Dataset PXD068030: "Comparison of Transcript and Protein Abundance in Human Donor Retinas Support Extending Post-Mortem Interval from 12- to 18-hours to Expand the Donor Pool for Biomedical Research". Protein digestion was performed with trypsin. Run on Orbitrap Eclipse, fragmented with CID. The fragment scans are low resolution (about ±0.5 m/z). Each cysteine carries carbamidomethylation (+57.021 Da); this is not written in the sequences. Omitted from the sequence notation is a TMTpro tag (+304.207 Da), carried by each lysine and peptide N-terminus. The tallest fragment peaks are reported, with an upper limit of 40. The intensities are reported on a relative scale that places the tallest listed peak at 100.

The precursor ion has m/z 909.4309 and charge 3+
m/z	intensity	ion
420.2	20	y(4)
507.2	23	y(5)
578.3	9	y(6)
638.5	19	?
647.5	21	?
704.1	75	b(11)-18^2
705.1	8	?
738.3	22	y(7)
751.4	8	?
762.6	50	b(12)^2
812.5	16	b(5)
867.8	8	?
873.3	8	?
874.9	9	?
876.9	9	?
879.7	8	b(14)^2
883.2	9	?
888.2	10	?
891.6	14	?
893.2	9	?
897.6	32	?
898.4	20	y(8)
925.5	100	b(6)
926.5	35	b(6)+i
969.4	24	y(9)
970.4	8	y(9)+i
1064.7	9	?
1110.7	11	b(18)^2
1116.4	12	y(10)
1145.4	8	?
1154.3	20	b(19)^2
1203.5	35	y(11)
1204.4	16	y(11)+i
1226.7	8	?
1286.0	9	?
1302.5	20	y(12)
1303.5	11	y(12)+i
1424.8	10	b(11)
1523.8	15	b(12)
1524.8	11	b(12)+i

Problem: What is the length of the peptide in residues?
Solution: It contains 23 residues.

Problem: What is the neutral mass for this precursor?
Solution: A neutral mass of 2725.271 Da follows from (m/z − 1.00728) × 3.

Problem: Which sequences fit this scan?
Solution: SAYDALPSTTIVSM(ox)ACCASGSTR (confidence 99%)

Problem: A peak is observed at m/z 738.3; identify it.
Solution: The peak at m/z 738.3 is y(7): the last 7 residues (CASGSTR), charge 1+.

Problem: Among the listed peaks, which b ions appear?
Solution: b5, b6, b11, b12, b14, b18 and b19.

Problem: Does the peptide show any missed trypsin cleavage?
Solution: There are none.